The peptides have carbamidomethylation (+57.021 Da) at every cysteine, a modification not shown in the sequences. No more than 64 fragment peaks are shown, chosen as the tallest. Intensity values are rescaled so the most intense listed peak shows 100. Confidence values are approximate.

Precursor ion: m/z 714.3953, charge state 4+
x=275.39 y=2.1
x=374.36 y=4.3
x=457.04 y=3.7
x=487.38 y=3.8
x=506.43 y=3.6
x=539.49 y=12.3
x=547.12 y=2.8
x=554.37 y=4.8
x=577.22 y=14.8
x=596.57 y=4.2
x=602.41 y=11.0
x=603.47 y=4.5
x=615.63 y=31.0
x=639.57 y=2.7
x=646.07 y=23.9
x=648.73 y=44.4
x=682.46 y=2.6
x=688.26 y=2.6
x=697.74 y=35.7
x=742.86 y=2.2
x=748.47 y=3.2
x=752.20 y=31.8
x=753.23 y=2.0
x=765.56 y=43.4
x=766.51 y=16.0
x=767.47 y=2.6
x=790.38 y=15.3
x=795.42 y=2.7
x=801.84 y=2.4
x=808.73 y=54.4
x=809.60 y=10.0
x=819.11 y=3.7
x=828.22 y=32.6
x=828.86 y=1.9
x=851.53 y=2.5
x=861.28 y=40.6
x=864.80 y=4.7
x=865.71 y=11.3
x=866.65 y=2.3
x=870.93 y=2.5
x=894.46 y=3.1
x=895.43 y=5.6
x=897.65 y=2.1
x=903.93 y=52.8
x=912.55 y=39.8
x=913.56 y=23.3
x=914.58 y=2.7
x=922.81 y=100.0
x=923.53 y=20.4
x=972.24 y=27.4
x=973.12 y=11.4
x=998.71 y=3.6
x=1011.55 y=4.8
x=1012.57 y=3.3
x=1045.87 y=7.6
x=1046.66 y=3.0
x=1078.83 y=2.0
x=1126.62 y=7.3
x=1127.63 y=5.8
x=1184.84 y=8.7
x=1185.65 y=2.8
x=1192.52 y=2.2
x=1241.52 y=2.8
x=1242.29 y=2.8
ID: LSDDKVVHVVVVPDLLDVFYDLVQK (99%)
Precursor mass error: -0.2 ppm
Explained intensity: 84%
Bond coverage: 13 of 24
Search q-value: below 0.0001
Precursor neutral mass: 2853.552 Da
Order not shown by the fragments: L1-V11, P13-D14
Annotated peaks:
- y2 +QK, 275.39
- y3 +V, 374.36
- y4 +L, 487.38
- y5 +D, 602.41
- y6 +Y, 765.56
- y7 +F, 912.55
- y8 +V, 1011.55
- y8++, 506.43
- y9 +D, 1126.62
- b11++, 596.57
- b12++ +V, 646.07
- b14++ +PD, 752.20
- b15++ +L, 808.73
- b15+++, 539.49
- b16+++ +L, 577.22
- b17++ +D, 922.81
- b17+++, 615.63
- b18+++ +V, 648.73
- b19++ +F, 1045.87
- b19+++, 697.74
- b21++ +YD, 1184.84
- b21+++, 790.38
- b22+++ +L, 828.22
- b23+++ +V, 861.28
- b24+++ +Q, 903.93
- y6-NH3, 748.47
- b18++ or y17-H2O++, 972.24
- y5 iso1, 603.47
- y6 iso1, 766.51
- y7 iso1, 913.56
- y8 iso1, 1012.57
- y9 iso1, 1127.63

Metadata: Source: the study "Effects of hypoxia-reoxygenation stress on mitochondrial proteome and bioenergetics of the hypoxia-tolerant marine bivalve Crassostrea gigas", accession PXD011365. Species: Magallana gigas. Conditions of this sample: material: gill mitochondria; extract: phosphoprotein-enriched mitochondrial proteins. Digestion protease: trypsin. Fragment masses are of low resolution, good to about 0.5 m/z.